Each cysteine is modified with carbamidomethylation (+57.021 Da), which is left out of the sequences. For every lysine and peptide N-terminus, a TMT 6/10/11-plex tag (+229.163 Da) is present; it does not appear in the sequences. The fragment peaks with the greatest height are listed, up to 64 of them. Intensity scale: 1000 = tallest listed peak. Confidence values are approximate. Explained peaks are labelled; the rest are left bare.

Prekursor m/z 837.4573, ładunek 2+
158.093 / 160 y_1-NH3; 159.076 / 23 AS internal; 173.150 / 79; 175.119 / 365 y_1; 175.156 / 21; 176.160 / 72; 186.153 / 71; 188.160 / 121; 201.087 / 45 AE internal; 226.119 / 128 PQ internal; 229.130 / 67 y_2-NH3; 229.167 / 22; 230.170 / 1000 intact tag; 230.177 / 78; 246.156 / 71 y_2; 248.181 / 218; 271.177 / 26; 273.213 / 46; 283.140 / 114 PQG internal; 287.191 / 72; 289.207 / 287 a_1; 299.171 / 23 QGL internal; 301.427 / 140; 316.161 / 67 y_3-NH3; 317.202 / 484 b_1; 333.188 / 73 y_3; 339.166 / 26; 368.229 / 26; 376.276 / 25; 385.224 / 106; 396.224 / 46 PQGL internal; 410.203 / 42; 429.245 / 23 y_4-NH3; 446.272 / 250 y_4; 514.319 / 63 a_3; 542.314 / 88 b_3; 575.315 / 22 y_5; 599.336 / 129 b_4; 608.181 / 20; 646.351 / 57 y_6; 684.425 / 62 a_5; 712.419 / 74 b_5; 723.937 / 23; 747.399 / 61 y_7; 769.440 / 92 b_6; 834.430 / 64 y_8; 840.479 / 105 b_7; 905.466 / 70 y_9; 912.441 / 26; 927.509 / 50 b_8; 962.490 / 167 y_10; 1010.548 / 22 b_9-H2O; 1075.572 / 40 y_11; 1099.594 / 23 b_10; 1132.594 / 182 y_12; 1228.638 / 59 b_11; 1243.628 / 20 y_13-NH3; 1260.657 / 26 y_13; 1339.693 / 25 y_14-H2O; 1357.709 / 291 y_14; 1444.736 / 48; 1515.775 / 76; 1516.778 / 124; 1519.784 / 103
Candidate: SPQGLGASTAEISAR
How sure: 99%
Alternatives: nothing close
Elemental formula: C67[13C]4H121N20[15N]O25
Calculated monoisotopic mass: 1672.8947 Da
Error: +3.2 ppm
Share of listed intensity explained: 76%
Species: Mus musculus

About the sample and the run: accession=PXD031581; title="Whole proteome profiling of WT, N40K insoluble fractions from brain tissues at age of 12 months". The specimen is from Mus musculus. Sample conditions: run type: fraction series; material: hippocampus; time: 12 months of age; extract: RIPA-insoluble fraction (8 M urea, 2% SDS); tmt mix: wild type and N40K transgenic; fraction: 36. The peptides come from proteins digested with trypsin. The instrument was Q Exactive HF, and the fragmentation method was HCD.